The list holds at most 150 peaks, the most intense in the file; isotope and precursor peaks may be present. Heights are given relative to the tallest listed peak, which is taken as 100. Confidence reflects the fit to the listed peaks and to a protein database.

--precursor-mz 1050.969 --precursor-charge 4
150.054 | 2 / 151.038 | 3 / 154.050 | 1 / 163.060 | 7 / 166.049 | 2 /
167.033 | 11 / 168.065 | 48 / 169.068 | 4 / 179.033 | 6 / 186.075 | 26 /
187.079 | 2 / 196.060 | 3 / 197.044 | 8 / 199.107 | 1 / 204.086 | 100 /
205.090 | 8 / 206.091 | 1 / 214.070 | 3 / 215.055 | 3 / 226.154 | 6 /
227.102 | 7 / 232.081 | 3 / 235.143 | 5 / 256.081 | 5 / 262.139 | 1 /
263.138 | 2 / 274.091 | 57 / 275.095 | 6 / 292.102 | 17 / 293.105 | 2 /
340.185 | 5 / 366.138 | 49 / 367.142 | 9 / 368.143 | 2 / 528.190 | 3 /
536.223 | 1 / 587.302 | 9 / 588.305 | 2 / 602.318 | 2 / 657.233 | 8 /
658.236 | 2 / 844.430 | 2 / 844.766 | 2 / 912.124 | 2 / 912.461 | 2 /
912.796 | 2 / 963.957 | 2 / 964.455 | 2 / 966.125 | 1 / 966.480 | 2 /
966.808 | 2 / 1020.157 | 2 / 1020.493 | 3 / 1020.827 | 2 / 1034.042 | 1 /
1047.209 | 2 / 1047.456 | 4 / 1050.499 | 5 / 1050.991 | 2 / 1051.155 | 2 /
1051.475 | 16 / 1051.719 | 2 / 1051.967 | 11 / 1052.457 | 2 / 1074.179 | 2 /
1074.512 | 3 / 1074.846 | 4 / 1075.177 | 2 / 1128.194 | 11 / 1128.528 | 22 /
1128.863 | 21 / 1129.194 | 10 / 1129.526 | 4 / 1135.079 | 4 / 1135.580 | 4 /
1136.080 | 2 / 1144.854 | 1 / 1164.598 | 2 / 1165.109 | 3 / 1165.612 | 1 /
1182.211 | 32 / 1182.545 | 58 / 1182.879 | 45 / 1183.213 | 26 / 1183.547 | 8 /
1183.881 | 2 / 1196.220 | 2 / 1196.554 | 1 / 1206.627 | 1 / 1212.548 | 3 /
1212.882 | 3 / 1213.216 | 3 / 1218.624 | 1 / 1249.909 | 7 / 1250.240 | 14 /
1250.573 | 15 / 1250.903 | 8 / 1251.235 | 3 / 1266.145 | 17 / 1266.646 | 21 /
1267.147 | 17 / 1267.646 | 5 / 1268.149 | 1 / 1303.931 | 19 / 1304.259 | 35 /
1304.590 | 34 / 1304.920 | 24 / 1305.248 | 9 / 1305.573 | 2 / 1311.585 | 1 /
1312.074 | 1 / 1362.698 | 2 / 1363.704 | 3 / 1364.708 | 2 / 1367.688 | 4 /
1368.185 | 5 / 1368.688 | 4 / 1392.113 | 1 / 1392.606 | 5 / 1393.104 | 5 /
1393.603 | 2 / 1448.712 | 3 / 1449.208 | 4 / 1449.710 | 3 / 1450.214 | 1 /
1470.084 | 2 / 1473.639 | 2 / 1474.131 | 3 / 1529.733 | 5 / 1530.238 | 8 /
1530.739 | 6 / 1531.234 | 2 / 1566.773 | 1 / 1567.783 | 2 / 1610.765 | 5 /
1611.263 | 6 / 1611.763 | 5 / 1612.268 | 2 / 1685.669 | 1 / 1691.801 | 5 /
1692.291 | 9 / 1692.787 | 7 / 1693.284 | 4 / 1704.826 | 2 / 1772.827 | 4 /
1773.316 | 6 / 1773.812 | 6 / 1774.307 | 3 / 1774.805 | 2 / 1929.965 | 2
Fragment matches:
| m/z | ion |
|---|---|
| 168.07 | oxonium HexNAc-2H2O |
| 169.07 | oxonium HexNAc-2H2O isotope |
| 186.08 | oxonium HexNAc-H2O |
| 187.08 | oxonium HexNAc-H2O isotope |
| 199.11 | int PE-CO |
| 204.09 | oxonium HexNAc |
| 205.09 | oxonium HexNAc isotope |
| 206.09 | oxonium HexNAc 2nd isotope |
| 226.15 | int PK |
| 227.10 | int PE |
| 235.14 | a2 |
| 262.14 | y2 |
| 263.14 | b2 |
| 274.09 | oxonium NeuAc-H2O |
| 275.10 | oxonium NeuAc-H2O isotope |
| 292.10 | oxonium NeuAc |
| 293.11 | oxonium NeuAc isotope |
| 340.19 | int PEL |
| 366.14 | oxonium HexHexNAc |
| 367.14 | oxonium HexHexNAc isotope |
| 368.14 | oxonium HexHexNAc 2nd isotope |
| 528.19 | oxonium Hex2HexNAc |
| 587.30 | y5 |
| 588.31 | y5 isotope |
| 602.32 | b5 |
| 657.23 | oxonium HexHexNAcNeuAc |
| 658.24 | oxonium HexHexNAcNeuAc isotope |
| 844.43 | Y1+++ |
| 844.77 | Y1+++ isotope |
| 912.12 | Y2+++ |
| 912.46 | Y2+++ isotope |
| 912.80 | Y2+++ 2nd isotope |
| 1020.16 | Y4+++ |
| 1020.49 | Y4+++ isotope |
| 1020.83 | Y4+++ 2nd isotope |
| 1074.18 | Y5+++ |
| 1074.51 | Y5+++ isotope |
| 1074.85 | Y5+++ 2nd isotope |
| 1075.18 | Y5+++ 3rd isotope |
| 1164.60 | Y0++ |
| 1165.11 | Y0++ isotope |
| 1165.61 | Y0++ 2nd isotope |
| 1266.15 | Y1++ |
| 1266.65 | Y1++ isotope |
| 1267.15 | Y1++ 2nd isotope |
| 1267.65 | Y1++ 3rd isotope |
| 1367.69 | Y2++ |
| 1368.19 | Y2++ isotope |
| 1368.69 | Y2++ 2nd isotope |
| 1448.71 | Y3++ |
| 1449.21 | Y3++ isotope |
| 1449.71 | Y3++ 2nd isotope |
| 1450.21 | Y3++ 3rd isotope |
| 1529.73 | Y4++ |
| 1530.24 | Y4++ isotope |
| 1530.74 | Y4++ 2nd isotope |
| 1531.23 | Y4++ 3rd isotope |
| 1610.77 | Y5++ |
| 1611.26 | Y5++ isotope |
| 1611.76 | Y5++ 2nd isotope |
| 1612.27 | Y5++ 3rd isotope |
Call: VYPELPKPSISSN(HexNAc3Hex6NeuAc1)NSKPVEDK (confidence 90%)
Chemical formula: C174H282N30O88; Theoretical neutral mass: 4199.8514 Da; Matched intensity: 46%; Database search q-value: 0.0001; Order not fixed by the main ion series: V1-Y2, P3-L5, P6-K16, P17-E19, D20-K21

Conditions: The protease here was trypsin. Fragmented by HCD.